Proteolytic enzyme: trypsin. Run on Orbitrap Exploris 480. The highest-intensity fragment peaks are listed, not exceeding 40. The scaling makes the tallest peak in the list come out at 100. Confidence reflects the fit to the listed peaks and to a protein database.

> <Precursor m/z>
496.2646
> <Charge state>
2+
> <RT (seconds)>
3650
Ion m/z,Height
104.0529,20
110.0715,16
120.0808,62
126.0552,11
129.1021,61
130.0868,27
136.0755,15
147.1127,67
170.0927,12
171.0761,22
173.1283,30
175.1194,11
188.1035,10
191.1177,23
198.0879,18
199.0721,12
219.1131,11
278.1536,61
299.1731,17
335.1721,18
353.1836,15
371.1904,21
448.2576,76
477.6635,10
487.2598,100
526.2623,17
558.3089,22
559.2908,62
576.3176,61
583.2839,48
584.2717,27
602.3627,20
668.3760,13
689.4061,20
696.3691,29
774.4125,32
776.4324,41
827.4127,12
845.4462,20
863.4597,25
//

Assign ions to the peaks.
y1 +K (147.1127), y2 +M (278.1536), y4 +GI (448.2576), y5 +Q (576.3176), y6 +I (689.4061), y7 +S (776.4324), y8 +S (863.4597), y1-H2O (129.1021), y1-NH3 (130.0868), y5-NH3 (559.2908), y8-H2O (845.4462), b2-H2O (198.0879), b2-NH3 (199.0721), b5-H2O (526.2623), b6-H2O (583.2839), b6-NH3 (584.2717), b7-H2O (696.3691), b8-H2O (827.4127), a2 (188.1035), precursor-H2O(2+) (487.2598), int IQG (299.1731), imm(M) (104.0529)

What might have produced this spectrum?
{"QSSIQGIMK": "firm, 99%"}

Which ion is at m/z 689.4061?
At m/z 689.4061 the ion is y6, which denotes the last 6 residues (IQGIMK), charge 1+.

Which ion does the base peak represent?
That peak, m/z 487.2598, is precursor-H2O(2+): the whole peptide after loss of water.